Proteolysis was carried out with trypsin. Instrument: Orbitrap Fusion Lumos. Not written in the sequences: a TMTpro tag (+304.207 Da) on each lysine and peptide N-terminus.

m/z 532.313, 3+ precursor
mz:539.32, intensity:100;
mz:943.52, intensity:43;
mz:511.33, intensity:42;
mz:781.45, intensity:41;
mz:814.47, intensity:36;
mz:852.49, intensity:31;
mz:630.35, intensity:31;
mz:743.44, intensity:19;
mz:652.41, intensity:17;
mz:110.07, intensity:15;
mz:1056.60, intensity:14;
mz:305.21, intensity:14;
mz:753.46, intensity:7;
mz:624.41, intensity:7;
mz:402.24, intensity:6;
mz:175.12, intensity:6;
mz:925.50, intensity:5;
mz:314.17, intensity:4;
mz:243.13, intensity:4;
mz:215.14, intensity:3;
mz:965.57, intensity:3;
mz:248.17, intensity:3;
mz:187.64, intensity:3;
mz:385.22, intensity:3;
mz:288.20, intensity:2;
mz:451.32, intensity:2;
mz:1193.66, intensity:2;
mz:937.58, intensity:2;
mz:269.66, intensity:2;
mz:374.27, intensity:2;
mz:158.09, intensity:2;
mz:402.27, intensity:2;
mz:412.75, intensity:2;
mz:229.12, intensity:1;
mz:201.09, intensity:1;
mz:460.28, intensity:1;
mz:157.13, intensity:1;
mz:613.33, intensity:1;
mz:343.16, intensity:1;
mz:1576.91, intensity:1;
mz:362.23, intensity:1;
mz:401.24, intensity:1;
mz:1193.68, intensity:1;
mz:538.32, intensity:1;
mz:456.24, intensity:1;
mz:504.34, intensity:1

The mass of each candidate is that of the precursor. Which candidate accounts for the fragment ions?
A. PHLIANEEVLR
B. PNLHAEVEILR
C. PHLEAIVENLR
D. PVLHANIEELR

PHLEAIVENLR (C).

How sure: 0.99
Fragment matches: 110.07 (imm H); 158.09 (y1-NH3); 175.12 (y1); 201.09 (internal EA); 215.14 (internal LE-CO); 229.12 (internal VE); 243.13 (internal LE); 288.20 (y2); 305.21 (cleaved tag); 314.17 (internal LEA); 343.16 (internal VEN); 374.27 (a1); 385.22 (y3-NH3); 402.24 (y3); 402.27 (b1); 456.24 (internal IVEN); 511.33 (a2); 539.32 (b2); 613.33 (y5-NH3); 624.41 (a3); 630.35 (y5); 652.41 (b3); 743.44 (y6); 753.46 (a4); 781.45 (b4); 814.47 (y7); 852.49 (b5); 925.50 (y8-H2O); 937.58 (a6); 943.52 (y8); 965.57 (b6); 1056.60 (y9); 1193.66 (y10); 1193.68 (b8)